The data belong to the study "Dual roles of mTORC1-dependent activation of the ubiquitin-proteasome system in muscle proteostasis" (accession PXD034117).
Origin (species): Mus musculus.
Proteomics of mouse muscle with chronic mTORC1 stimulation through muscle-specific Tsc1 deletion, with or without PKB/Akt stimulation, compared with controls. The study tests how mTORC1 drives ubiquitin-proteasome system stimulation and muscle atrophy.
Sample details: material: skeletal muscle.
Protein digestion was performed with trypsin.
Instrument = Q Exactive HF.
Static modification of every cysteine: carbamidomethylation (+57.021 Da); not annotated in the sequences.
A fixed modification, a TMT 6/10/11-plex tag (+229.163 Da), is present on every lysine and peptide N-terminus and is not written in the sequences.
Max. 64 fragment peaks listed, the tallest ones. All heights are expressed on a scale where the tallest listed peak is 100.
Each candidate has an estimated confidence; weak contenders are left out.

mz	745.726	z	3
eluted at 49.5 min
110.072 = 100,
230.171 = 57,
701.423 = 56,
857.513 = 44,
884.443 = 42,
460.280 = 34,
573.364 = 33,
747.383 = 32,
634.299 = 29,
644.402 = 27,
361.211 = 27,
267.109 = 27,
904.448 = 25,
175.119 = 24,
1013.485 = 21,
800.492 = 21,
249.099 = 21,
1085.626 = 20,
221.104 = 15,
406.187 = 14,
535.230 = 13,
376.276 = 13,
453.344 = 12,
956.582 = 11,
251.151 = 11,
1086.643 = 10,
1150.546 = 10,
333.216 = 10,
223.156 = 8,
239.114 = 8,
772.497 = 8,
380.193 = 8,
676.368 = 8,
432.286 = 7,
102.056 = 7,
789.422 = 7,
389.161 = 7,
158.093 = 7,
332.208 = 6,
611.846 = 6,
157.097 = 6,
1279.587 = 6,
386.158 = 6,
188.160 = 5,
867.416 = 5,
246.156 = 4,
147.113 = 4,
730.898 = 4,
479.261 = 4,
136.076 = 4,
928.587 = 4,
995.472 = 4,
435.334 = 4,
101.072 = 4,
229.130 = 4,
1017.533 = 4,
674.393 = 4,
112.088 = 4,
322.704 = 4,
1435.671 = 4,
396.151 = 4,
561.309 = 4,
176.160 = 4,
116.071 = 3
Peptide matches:
  MVLAGVGVEHEHLVECAR [confident]
Share of listed intensity explained: 85%
Cleavages seen: 17 of 17
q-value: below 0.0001
Protein: Mitochondrial-processing peptidase subunit alpha (Pmpca, Q9DC61)
Order not fixed by the main ion series: none
Peak identities: 175.119 y(1) | 246.156 y(2) | 406.187 y(3) | 535.230 y(4) | 634.299 y(5) | 747.383 y(6) | 884.443 y(7) | 1013.485 y(8) | 1150.546 y(9) | 1279.587 y(10) | 1435.671 y(12) | 361.211 b(1) | 460.280 b(2) | 573.364 b(3) | 644.402 b(4) | 701.423 b(5) | 800.492 b(6) | 857.513 b(7) | 956.582 b(8) | 1085.626 b(9) | 611.846 b(10)^2 | 676.368 b(11)^2 | 158.093 y(1)-NH3 | 229.130 y(2)-NH3 | 389.161 y(3)-NH3 | 867.416 y(7)-NH3 | 995.472 y(8)-H2O | 333.216 a(1) | 432.286 a(2) | 772.497 a(6) | 928.587 a(8) | 157.097 int(GV) | 223.156 int(HL-CO) | 239.114 int(EH-CO) | 249.099 int(EH-H2O) | 251.151 int(HL) | 267.109 int(EH) | 380.193 int(EHL) | 396.151 int(EHE) | 479.261 int(EHLV) | 102.056 imm E | 110.072 imm H | 112.088 imm R-NH3 | 230.171 tag ion